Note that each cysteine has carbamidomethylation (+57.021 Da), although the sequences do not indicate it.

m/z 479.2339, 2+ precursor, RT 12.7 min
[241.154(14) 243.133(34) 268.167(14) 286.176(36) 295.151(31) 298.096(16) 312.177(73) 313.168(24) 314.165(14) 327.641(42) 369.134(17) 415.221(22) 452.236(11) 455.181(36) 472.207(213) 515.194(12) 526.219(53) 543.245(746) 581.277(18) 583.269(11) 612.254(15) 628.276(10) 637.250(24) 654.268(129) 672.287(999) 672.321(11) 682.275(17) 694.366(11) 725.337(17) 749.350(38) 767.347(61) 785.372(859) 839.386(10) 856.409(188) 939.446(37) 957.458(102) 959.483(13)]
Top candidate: TALEACHR [99%]
Chemical formula: C38H64N14O13S; Monoisotopic mass: 956.4498 Da; Matched intensity: 88%; Backbone bonds with an ion: 6 of 7; Protein: S-(hydroxymethyl)glutathione dehydrogenase (CCNA_02601, A0A0H3CCJ0); Taxon: Caulobacter vibrioides; Precursor neutral mass: 956.453 Da; Order taken from the database: H7-R8
Explained peaks: 672.287 (y5), 785.372 (y6), 543.245 (y4), 472.207 (y3), 856.409 (y7), 957.458 (precursor), 312.177 (y2), 526.219 (y4-NH3), 327.641 (y5-H2O²⁺), 286.176 (b3), 455.181 (y3-NH3), 243.133 (int LE), 295.151 (y2-NH3), 415.221 (b4), 369.134 (int ACH), 298.096 (int CH), 268.167 (b3-H2O), 839.386 (y7-NH3), 628.276 (b6-H2O)

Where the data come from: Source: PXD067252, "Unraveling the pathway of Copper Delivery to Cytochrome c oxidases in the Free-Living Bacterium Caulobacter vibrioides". The sample derives from Caulobacter vibrioides NA1000. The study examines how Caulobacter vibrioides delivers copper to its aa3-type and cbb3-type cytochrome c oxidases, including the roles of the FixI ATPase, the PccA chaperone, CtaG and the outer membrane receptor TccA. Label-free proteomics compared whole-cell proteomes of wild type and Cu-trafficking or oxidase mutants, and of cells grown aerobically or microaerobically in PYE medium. Recorded for this sample: strain: NA1000; material: whole cells. Protease for the digest: trypsin. Instrument of acquisition: timsTOF Pro.